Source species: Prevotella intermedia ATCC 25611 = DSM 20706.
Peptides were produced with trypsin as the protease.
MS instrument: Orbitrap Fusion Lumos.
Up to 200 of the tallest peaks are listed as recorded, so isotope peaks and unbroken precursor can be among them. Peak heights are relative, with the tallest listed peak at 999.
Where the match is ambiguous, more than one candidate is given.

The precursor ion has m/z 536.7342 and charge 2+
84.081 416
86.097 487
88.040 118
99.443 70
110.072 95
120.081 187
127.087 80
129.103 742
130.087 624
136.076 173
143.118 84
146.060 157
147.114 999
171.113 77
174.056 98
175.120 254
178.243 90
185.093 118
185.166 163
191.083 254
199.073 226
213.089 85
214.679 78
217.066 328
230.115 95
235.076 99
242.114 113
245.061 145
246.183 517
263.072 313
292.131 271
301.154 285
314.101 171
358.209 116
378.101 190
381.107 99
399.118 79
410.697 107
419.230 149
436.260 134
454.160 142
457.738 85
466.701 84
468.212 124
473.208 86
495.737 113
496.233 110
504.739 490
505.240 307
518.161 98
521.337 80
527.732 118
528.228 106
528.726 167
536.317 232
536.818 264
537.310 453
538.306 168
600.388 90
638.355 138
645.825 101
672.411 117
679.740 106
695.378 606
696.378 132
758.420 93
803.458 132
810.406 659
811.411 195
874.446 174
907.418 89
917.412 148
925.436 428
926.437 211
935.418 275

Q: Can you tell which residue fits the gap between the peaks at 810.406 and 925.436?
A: Gap 115.030: aspartate (D), residue mass 115.027.

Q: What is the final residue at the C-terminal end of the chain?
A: Lysine, written K.

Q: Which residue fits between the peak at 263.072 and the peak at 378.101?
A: Gap: 115.029 | Match: aspartate (D) | Residue mass: 115.027

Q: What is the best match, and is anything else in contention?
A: M(ox)DDGTTW(kyn)VK
Certainty: high
Other contenders: n/a

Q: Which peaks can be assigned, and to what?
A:
m/z 147.114: y1 +K
m/z 246.183: y2 +V
m/z 436.260: y3 +W(kyn)
m/z 638.355: y5 +TT
m/z 695.378: y6 +G
m/z 810.406: y7 +D
m/z 925.436: y8 +D
m/z 263.072: b2 +M(ox)D
m/z 378.101: b3 +D
m/z 129.103: y1-H2O
m/z 130.087: y1-NH3
m/z 419.230: y3-NH3
m/z 907.418: y8-H2O
m/z 199.073: b2-CH4SO
m/z 245.061: b2-H2O
m/z 314.101: b3-CH4SO
m/z 518.161: b5-H2O
m/z 235.076: a2
m/z 504.739: parent-CH4SO(2+)
m/z 527.732: parent-H2O(2+)
m/z 84.081: imm. K-NH3
m/z 88.040: imm. D
m/z 505.240: parent-CH4SO(2+) isotope
m/z 696.378: y6 isotope
m/z 811.411: y7 isotope
m/z 926.437: y8 isotope